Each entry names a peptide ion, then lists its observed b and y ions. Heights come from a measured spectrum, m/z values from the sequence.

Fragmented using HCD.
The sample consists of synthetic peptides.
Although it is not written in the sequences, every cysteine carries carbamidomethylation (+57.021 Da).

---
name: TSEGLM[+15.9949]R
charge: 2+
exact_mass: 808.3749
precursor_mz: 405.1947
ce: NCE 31
mz_values: [175.119, 189.087, 322.154, 492.260, 621.302, 708.334]
intensity_values: [820, 659, 205, 999, 921, 516]
label: ["y_1", "b_2", "y_2", "y_4", "y_5", "y_6"]

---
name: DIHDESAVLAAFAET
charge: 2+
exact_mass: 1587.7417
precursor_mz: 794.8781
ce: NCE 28
mz_values: [120.066, 229.118, 249.108, 320.145, 366.177, 434.196, 467.214, 481.204, 490.738, 526.256, 538.251, 561.775, 609.288, 610.247, 635.309, 670.828, 697.279, 722.372, 735.349, 768.316, 867.384, 980.468, 1051.505, 1122.543, 1269.611, 1340.648]
intensity_values: [29, 5, 129, 77, 42, 49, 79, 39, 424, 999, 33, 851, 19, 68, 208, 68, 50, 27, 9, 186, 513, 345, 381, 604, 110, 87]
label: ["y_1", "b_2", "y_2", "y_3", "b_3", "b_8 2+", "y_4", "b_4", "b_9 2+", "b_10 2+", "y_5", "b_11 2+", "y_6", "b_5", "b_12 2+", "b_13 2+", "b_6", "y_7", "b_14 2+", "b_7", "b_8", "b_9", "b_10", "b_11", "b_12", "b_13"]

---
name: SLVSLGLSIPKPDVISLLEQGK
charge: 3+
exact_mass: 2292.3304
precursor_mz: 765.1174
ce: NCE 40
mz_values: [147.113, 201.123, 204.134, 300.192, 332.193, 387.224, 461.235, 574.320, 687.404, 712.411, 774.436, 887.520, 986.588, 1101.615, 1198.668, 1423.816]
intensity_values: [170, 999, 163, 125, 138, 55, 132, 131, 62, 66, 157, 73, 36, 29, 202, 177]
label: ["y_1", "b_2", "y_2", "b_3", "y_3", "b_4", "y_4", "y_5", "y_6", "y_13 2+", "y_7", "y_8", "y_9", "y_10", "y_11", "y_13"]